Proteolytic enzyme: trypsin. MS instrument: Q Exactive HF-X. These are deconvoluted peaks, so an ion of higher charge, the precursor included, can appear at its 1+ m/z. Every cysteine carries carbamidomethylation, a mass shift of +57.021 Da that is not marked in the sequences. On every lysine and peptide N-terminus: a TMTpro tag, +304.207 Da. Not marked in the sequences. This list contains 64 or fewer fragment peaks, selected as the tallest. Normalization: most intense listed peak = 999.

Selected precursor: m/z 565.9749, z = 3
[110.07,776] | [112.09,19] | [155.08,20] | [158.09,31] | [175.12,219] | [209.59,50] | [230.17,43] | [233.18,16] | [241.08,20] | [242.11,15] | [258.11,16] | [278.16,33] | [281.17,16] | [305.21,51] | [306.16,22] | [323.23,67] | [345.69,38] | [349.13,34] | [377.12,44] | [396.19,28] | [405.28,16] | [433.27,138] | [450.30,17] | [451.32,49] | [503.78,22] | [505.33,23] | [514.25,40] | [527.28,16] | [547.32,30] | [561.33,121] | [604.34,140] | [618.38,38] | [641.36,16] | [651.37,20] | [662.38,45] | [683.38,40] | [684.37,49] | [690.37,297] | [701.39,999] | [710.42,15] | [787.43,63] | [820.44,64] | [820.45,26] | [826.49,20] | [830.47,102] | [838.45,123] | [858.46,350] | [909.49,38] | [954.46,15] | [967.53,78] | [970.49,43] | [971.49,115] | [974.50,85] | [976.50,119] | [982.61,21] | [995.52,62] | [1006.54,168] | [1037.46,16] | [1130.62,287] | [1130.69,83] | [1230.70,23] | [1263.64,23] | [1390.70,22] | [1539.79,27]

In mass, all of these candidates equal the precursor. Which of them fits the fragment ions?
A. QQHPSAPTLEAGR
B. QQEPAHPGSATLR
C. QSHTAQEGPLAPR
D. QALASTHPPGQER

Candidate B, QQEPAHPGSATLR. A count of matched b and y ions gives 4 for A, 15 for B, 3 for C and 4 for D.

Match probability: 0.99
Identified fragments:
mz,ion
110.07,immonium H
112.09,immonium R-NH3
155.08,int PG
158.09,y1-NH3
175.12,y1
242.11,int PGS
258.11,int QE
305.21,whole tag
306.16,int PAH
405.28,a1
433.27,b1
503.78,y10^2
527.28,int PGSATL
547.32,y5
561.33,b2
604.34,y6
662.38,a3
683.38,y7-H2O
684.37,y7-NH3
690.37,b3
701.39,y7
787.43,b4
820.44,y8-H2O
830.47,a5
838.45,y8
858.46,b5
909.49,y9
967.53,a6
995.52,b6
1006.54,y10
1263.64,y12
1390.70,b11-H2O